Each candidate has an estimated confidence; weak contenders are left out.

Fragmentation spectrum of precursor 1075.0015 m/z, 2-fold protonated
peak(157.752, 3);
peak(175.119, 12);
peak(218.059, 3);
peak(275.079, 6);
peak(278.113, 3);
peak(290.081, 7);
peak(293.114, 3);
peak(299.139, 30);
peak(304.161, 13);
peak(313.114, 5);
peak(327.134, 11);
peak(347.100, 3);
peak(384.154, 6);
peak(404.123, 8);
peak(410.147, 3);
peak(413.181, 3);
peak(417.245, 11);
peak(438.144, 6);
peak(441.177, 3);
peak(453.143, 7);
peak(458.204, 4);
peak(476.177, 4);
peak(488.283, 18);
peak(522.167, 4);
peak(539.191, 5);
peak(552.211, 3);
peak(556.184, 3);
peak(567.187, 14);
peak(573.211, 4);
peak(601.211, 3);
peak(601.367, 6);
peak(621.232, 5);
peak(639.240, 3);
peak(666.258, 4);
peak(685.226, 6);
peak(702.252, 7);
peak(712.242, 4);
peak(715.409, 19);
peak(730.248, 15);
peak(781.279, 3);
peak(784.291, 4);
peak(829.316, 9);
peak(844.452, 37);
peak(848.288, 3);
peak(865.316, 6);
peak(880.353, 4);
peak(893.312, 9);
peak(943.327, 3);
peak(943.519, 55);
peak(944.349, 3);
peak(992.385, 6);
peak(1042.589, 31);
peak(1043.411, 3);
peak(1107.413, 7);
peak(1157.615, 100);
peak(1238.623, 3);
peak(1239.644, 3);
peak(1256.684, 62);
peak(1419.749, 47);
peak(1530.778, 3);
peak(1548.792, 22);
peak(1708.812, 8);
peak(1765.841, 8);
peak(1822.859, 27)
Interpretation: YYGGC[Carbamidomethyl]EYVDVVENLAIER
Match confidence: firm
Not ruled out: none close
Mods: carbamidomethylation on C5 | Precursor error: +2.4 ppm | Explained intensity: 87% | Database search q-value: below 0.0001 | Neutral mass: 2147.988 Da | Residues whose order the peaks leave open: none
Identified fragments:
y(1) 175.119
internal GC[Carbamidomethyl] 218.059
internal GGC[Carbamidomethyl] 275.079
internal YGG 278.113
internal C[Carbamidomethyl]E 290.081
internal EY 293.114
a(2) 299.139
y(2) 304.161
b(2) 327.134
internal GC[Carbamidomethyl]E 347.100
b(3) 384.154
internal GGC[Carbamidomethyl]E 404.123
a(4) 413.181
y(3) 417.245
internal YGGC[Carbamidomethyl] 438.144
b(4) 441.177
internal C[Carbamidomethyl]EY 453.143
y(4) 488.283
internal C[Carbamidomethyl]EYV 552.211
a(5) 573.211
b(5) 601.211
y(5) 601.367
a(6) 702.252
b(6)-H2O 712.242
y(6) 715.409
b(6) 730.248
y(7) 844.452
a(7) 865.316
b(7) 893.312
y(8) 943.519
b(8) 992.385
y(9) 1042.589
b(9) 1107.413
y(10) 1157.615
y(11) 1256.684
y(12) 1419.749
y(13)-H2O 1530.778
y(13) 1548.792
y(14) 1708.812
y(15) 1765.841
y(16) 1822.859

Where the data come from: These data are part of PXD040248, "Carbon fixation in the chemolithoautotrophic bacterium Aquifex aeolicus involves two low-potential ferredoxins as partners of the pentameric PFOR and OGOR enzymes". This one is from Aquifex aeolicus. Sample conditions: strain: VF5; material: cells; medium: SME mineral medium with H2/CO2 and thiosulfate; time: late exponential phase; extract: soluble fraction. The protein sample was treated with trypsin for digestion. Tandem mass spectra were obtained on Q Exactive by means of HCD fragmentation.